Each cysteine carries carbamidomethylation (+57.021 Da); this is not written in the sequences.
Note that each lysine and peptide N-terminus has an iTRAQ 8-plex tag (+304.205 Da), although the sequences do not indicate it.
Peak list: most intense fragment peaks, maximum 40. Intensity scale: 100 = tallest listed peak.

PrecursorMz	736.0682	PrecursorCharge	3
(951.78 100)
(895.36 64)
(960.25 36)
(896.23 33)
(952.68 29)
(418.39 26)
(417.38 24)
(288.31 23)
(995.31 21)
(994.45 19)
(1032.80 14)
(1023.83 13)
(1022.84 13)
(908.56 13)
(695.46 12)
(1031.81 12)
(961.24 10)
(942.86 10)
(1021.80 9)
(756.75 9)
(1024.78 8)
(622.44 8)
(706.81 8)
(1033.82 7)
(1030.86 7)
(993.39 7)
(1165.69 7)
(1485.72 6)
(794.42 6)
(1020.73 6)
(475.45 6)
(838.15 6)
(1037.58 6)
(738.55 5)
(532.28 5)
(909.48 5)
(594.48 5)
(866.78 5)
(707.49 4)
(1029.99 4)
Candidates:
- LGFDKENVYDELR 99%
Modifications: only the fixed ones; Chemical formula: C85[13C]14H156N24[15N]2O30; Calculated mass: 2205.1891 Da; Precursor error: -2.9 ppm; Matched intensity: 42%; Cleavages seen: 10 of 12; Precursor neutral mass: 2205.183 Da
Interpreted peaks: {"288.31": "y2", "417.38": "y3", "418.39": "b1", "475.45": "b2", "532.28": "y4", "594.48": "a3", "622.44": "b3", "695.46": "y5", "756.75": "b8 2+", "794.42": "y6", "838.15": "b9 2+", "866.78": "y11 2+", "895.36": "y12 2+ or b10 2+", "908.56": "y7", "909.48": "y7 13C", "960.25": "b11 2+", "1037.58": "y8"}

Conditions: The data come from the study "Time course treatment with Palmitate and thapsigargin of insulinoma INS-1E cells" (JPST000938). Biological source: Rattus rattus. Recorded for this sample: material: INS-1E insulinoma cells; strain: INS-1E. Proteolytic enzyme: trypsin. The instrument in this experiment was LTQ Orbitrap Velos; ions were fragmented by CID. The fragment scans are low resolution (about ±0.5 m/z).